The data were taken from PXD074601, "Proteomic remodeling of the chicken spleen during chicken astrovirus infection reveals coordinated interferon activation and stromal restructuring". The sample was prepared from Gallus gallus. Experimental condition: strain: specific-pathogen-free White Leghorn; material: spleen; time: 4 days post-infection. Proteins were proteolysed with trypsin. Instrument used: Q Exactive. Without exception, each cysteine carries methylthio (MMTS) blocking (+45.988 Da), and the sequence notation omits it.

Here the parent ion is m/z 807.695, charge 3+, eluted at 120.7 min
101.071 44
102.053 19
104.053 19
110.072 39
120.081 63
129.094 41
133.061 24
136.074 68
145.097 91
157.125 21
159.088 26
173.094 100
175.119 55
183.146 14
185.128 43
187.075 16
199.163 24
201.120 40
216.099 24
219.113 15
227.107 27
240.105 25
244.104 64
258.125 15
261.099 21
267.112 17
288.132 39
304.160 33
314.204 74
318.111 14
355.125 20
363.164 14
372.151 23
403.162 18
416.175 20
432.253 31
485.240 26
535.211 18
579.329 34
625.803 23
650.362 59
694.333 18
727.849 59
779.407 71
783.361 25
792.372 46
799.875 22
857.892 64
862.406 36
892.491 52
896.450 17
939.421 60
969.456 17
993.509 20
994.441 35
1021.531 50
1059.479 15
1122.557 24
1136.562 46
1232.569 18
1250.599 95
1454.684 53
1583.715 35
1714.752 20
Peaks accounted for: {"y_1 +R": 175.119, "y_2 +E": 304.160, "y_3 +K": 432.253, "y_4 +F": 579.329, "y_5 +A": 650.362, "y_6 +E": 779.407, "y_7 +L": 892.491, "y_8 +E": 1021.531, "y_9 +D": 1136.562, "y_10 +N": 1250.599, "y_10++": 625.803, "y_12 +GF": 1454.684, "y_12++": 727.849, "y_13 +E": 1583.715, "y_13++": 792.372, "y_14 +M": 1714.752, "y_14++": 857.892, "y_15++ +Y": 939.421, "b_2 +TA": 173.094, "b_4 +DQ": 416.175, "b_18++": 1059.479, "y_10-H2O": 1232.569, "y_13-H2O++": 783.361, "y_16-H2O++": 994.441, "a_2": 145.097, "internal AF": 219.113, "internal MEG": 318.111, "internal DQQ": 372.151, "internal DQQY": 535.211, "imm. Q": 101.071, "imm. M": 104.053, "imm. F": 120.081, "imm. Y": 136.074}
Peptide: TADQQYMEGFNDELEAFKER, 99%
Modifications: none; Molecular formula: C104H153N27O38S; Monoisotopic mass: 2420.0591 Da; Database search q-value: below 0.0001; Order taken from the database: T1-A2, D3-Q4, G9-F10